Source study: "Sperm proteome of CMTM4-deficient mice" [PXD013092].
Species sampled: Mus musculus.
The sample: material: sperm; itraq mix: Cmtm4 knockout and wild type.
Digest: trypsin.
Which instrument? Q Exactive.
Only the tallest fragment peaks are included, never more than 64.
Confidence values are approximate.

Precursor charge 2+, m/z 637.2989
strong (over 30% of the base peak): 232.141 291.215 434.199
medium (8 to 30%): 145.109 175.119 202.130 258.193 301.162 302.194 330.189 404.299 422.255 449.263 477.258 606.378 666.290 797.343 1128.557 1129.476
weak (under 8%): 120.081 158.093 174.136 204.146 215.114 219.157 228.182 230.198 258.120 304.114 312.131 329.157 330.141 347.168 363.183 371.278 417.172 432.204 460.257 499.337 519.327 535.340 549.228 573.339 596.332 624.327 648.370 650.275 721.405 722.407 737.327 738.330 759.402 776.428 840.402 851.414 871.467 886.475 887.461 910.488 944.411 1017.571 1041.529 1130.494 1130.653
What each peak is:
m/z 175.119: y1 +R
m/z 232.141: y2 +G
m/z 347.168: y3 +N(deam)
m/z 434.199: y4 +S
m/z 549.228: y5 +D
m/z 650.275: y6 +T
m/z 797.343: y7 +F
m/z 944.411: y8 +F
m/z 202.130: b1 +(itraq4)-G
m/z 330.189: b2 +Q
m/z 477.258: b3 +F
m/z 624.327: b4 +F
m/z 840.402: b6 +TD
m/z 158.093: y1-NH3
m/z 215.114: y2-NH3
m/z 329.157: y3-H2O
m/z 330.141: y3-NH3
m/z 417.172: y4-NH3
m/z 174.136: a1
m/z 302.194: a2
m/z 449.263: a3
m/z 596.332: a4
m/z 304.114: int TDS
m/z 120.081: imm F
m/z 145.109: whole tag
Proposed sequence: (itraq4)-GQFFTDSN(deam)GR
Confidence: very high, 99%
Chemical formula: C52[13C]3H80N15[15N]O19; Calculated mass: 1272.5857 Da; Explained intensity: 57%; Bonds covered: 9 of 9; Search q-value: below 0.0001; Species: Mus musculus; Precursor neutral mass: 1272.583 Da